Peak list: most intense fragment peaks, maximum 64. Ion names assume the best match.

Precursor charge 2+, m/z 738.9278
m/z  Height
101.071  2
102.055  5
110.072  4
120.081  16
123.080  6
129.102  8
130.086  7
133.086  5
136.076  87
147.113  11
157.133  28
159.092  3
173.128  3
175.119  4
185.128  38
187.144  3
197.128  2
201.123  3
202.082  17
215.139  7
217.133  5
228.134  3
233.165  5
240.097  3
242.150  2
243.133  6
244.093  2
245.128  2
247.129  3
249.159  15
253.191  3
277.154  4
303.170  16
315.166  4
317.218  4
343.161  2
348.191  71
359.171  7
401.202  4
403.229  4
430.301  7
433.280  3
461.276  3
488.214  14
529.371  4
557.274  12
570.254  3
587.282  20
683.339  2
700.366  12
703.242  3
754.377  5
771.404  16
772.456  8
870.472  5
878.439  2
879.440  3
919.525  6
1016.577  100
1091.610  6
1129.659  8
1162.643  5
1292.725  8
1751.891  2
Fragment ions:
  102.055 Imm-E
  120.081 Imm-F
  129.102 y1-H2O
  130.086 y1-NH3
  136.076 Imm-Y
  147.113 y1
  157.133 a2
  185.128 b2
  217.133 int PF-CO
  244.093 int NE
  245.128 int PF
  249.159 int IY-CO
  277.154 int IY
  317.218 y3
  343.161 int NEV
  348.191 b3
  359.171 int PFN
  430.301 y4
  433.280 a4
  461.276 b4
  488.214 int PFNE
  529.371 y5
  587.282 int PFNEV
  700.366 int PFNEVI
  772.456 y7
  919.525 y8
  1016.577 y9
  1129.659 y10
  1292.725 y11
Candidate: AIYLPFNEVIAVK (0.99)
Calculated monoisotopic mass: 1475.8388 Da
Mass error: +1.5 ppm
Explained intensity: 74%
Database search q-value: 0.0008
Measured neutral mass: 1475.841 Da
Order not shown by the fragments: A1-I2, N7-E8, A11-V12

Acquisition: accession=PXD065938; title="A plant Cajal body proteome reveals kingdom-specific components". Species: Nicotiana benthamiana. Sample conditions: material: leaf; extract: streptavidin-enriched biotinylated proteins; treatment: biotin labelling; method: Q Exactive HF, top7; pooled peak list. Enzyme used for proteolysis: trypsin. Fragment m/z values are singly charged equivalents where a charge could be assigned, and as recorded otherwise.